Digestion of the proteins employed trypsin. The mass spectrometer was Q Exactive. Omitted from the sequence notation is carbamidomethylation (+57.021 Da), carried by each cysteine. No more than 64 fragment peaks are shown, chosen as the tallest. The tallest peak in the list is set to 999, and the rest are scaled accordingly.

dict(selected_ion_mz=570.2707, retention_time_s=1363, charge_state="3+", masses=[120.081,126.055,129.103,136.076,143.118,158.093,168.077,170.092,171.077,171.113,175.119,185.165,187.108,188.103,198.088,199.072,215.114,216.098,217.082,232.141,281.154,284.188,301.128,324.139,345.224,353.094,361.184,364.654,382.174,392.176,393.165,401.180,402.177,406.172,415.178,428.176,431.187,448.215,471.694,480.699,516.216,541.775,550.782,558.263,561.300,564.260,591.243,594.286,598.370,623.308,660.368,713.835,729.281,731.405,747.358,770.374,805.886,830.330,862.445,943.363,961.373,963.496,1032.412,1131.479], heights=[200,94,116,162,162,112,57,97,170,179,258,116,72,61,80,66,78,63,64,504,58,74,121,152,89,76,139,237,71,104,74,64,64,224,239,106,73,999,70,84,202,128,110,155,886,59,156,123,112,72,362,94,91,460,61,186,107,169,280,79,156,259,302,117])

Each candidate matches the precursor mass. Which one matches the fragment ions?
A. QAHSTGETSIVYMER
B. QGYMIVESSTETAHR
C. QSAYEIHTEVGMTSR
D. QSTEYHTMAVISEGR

Which one? D, QSTEYHTMAVISEGR. A count of matched b and y ions gives 1 for A, 1 for B, 3 for C and 13 for D.

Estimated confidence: 99%
Fragment annotation:
m/z 175.119: y1
m/z 232.141: y2
m/z 361.184: y3
m/z 448.215: y4
m/z 561.300: y5
m/z 281.154: y5^2
m/z 660.368: y6
m/z 731.405: y7
m/z 862.445: y8
m/z 963.496: y9
m/z 550.782: y10^2
m/z 747.358: y13^2
m/z 216.098: b2
m/z 158.093: y1-NH3
m/z 215.114: y2-NH3
m/z 431.187: y4-NH3
m/z 541.775: y10-H2O^2
m/z 623.308: y11-H2O^2
m/z 198.088: b2-H2O
m/z 199.072: b2-NH3
m/z 428.176: b4-H2O
m/z 591.243: b5-H2O
m/z 729.281: b6-NH3
m/z 364.654: b6-H2O^2
m/z 830.330: b7-NH3
m/z 415.178: b7-H2O^2
m/z 961.373: b8-NH3
m/z 480.699: b8-H2O^2
m/z 1032.412: b9-NH3
m/z 516.216: b9-H2O^2
m/z 1131.479: b10-NH3
m/z 188.103: a2
m/z 143.118: internal AV-CO
m/z 171.113: internal AV
m/z 217.082: internal SE
m/z 301.128: internal YH
m/z 402.177: internal YHT
m/z 136.076: imm. Y